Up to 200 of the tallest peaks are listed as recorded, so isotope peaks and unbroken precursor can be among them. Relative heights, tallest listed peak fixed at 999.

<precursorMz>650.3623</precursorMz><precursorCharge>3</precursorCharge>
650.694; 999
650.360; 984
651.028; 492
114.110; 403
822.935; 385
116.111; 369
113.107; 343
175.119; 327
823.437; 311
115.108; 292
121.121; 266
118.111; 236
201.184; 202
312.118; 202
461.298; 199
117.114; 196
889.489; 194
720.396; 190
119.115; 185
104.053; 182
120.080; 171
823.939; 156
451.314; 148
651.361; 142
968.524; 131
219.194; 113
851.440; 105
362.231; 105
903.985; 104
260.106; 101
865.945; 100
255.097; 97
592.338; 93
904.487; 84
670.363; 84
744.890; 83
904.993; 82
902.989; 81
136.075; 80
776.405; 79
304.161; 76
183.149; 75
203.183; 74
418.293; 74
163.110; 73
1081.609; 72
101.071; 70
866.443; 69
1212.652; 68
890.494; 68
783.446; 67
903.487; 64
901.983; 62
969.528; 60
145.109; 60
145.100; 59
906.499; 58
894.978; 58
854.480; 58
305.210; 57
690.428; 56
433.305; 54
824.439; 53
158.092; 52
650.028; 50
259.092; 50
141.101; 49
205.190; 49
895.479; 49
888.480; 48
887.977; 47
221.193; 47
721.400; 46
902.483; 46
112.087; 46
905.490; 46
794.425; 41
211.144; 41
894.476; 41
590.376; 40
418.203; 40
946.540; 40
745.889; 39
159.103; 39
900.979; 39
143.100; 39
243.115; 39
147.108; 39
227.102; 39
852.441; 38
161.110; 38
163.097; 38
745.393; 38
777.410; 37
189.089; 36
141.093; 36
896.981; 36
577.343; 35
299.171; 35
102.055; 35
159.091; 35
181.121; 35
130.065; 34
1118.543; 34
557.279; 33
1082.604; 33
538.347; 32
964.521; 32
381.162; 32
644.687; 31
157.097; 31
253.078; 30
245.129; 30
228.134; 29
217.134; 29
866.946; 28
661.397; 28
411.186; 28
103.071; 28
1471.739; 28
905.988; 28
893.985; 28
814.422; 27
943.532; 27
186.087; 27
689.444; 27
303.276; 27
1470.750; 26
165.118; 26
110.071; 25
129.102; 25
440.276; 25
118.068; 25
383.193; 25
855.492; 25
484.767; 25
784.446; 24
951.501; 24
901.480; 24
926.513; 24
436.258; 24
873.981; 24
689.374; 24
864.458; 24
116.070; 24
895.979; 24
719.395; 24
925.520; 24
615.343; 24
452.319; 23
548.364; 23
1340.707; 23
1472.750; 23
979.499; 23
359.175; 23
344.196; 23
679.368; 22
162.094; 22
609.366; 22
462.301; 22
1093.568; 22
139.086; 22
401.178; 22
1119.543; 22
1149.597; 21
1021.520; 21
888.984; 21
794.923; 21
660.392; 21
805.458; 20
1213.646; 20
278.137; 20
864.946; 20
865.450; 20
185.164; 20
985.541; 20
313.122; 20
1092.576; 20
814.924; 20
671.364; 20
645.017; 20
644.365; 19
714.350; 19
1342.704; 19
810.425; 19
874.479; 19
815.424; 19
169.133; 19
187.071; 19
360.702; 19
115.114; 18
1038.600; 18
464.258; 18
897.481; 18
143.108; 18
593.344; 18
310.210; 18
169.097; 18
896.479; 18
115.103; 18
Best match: (+304.21)-GVMQMLNAIIRNER (99%)
Modified residues: an iTRAQ 8-plex tag on the N-terminus | Formula: C75[13C]7H145N26[15N]O23S2 | Error: -0.1 ppm | Bonds covered: 12 of 13 | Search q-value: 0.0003 | Measured neutral mass: 1948.065 Da | Residues the ladder does not order: I10-R11
Assigned peaks: Imm-Q 101.07, Imm-E 102.06, Imm-M 104.05, Imm-R-NH3 112.09, reporter ion 113.11, reporter ion 114.11, reporter ion 115.10, reporter ion 115.11, reporter ion 115.11, reporter ion 116.11, reporter ion 117.11, reporter ion 118.11, reporter ion 119.12, reporter ion 121.12, y1-NH3 158.09, y1 175.12, internal LNA 299.17, y2 304.16, cleaved tag 305.21, y5²⁺ 344.20, internal VMQ 359.18, b1 362.23, y3-NH3 401.18, y3 418.20, a2 433.31, y7²⁺ 436.26, b2 461.30, b2+i 462.30, y8-NH3²⁺ 484.77, y4-NH3 557.28, b3 592.34, b3+i 593.34, y10²⁺ 615.34, p-H2O³⁺ 644.37, p-NH3³⁺ 644.69, p-NH3³⁺+i 645.02, p³⁺ 650.36, p³⁺+i 650.69, p³⁺+2i 651.03, p³⁺+3i 651.36, y5-NH3 670.36, y5-NH3+i 671.36, y11²⁺ 679.37, b4 720.40, b4+i 721.40, y12²⁺ 744.89, y12²⁺+i 745.39, y12²⁺+2i 745.89, y6-NH3 783.45, y6-NH3+i 784.45, y13²⁺ 794.43, y13²⁺+i 794.92, b5 851.44, b5+i 852.44, y7-NH3 854.48, b13²⁺ 887.98, b13²⁺+i 888.48, b13²⁺+2i 888.98, b6 964.52, y8-NH3 968.52, y8-NH3+i 969.53, y8 985.54, y9-NH3 1081.61, y9-NH3+i 1082.60, b8 1149.60, y10-NH3 1212.65, y10-NH3+i 1213.65, y11-NH3 1340.71, y12-H2O 1470.75, y12-NH3 1471.74, y12-NH3+i 1472.75

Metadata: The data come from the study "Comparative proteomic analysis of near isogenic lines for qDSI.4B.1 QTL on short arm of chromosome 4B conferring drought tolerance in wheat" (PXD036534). Sample: Triticum aestivum. The sample: strain: near-isogenic line pair qDSI.4B.1-8; material: flag leaf; time: 7 days after anthesis; fraction: 8. Digestion was done with trypsin. The spectra were recorded on Q Exactive HF.